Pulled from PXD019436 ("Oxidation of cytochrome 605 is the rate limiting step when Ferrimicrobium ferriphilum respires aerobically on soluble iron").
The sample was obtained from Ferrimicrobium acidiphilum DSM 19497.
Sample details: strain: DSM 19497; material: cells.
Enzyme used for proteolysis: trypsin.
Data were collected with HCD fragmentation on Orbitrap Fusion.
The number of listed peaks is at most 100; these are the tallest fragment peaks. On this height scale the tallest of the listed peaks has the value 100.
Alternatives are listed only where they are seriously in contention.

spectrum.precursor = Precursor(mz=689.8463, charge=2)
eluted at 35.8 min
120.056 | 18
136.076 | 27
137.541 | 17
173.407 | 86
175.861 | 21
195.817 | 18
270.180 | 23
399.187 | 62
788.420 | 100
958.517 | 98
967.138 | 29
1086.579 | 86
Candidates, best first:
1) YEQGILEELER [highly likely, 90%]
PTMs: none
Calculated monoisotopic mass: 1377.6776 Da
Precursor mass error: +0.3 ppm
Share of listed intensity explained: 53%
Bond coverage: 3 of 10
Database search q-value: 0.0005
Protein's organism: Ferrimicrobium acidiphilum
Precursor neutral mass: 1377.678 Da
Residues whose order the peaks leave open: Y1-E2, G4-I5, L6-R11
Explained peaks:
mz,ion
788.420,y6
958.517,y8
1086.579,y9
136.076,immonium Y